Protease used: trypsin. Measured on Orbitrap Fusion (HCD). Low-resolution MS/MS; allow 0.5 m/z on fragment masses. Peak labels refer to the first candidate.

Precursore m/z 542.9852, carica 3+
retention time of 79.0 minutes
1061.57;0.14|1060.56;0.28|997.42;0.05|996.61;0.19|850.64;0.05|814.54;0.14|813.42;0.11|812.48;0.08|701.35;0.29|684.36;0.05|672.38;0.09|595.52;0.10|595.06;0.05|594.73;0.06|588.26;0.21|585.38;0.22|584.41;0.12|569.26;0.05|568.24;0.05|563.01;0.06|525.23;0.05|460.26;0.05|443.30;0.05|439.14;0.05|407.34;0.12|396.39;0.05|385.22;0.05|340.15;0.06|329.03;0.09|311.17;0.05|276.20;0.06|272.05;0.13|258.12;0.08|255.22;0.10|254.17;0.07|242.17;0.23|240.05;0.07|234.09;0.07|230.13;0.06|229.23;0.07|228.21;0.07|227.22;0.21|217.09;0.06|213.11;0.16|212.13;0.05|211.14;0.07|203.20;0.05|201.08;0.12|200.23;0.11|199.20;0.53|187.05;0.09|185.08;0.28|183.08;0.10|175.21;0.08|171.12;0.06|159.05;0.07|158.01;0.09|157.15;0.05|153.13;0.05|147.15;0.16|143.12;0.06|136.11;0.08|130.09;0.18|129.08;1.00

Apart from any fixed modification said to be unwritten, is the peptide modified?
Yes, the following: oxidation on M9.

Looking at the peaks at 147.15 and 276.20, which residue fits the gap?
The peaks are 129.05 apart, matching glutamate (E) with residue mass 129.04.

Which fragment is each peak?
| m/z | ion |
|---|---|
| 147.15 | y1 |
| 276.20 | y2 |
| 460.26 | y4 |
| 1060.56 | y9 |
| 595.06 | y10²⁺ |
| 701.35 | y12²⁺ |
| 227.22 | b2 |
| 584.41 | b10²⁺ |
| 129.08 | y1-H2O |
| 258.12 | y2-H2O |
| 443.30 | y4-NH3 |
| 199.20 | a2 |
| 1061.57 | y9 iso1 |

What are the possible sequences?
LLVLKPLNM(ox)EALEK (very strong)

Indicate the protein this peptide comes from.
ABC transporter domain-containing protein (AB1Y20_017959, A0AB34JM39), residues 503 to 516.

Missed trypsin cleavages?
No missed cleavages.

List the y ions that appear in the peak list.
y1, y2, y4, y9, y10 and y12.

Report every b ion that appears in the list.
b2 and b10.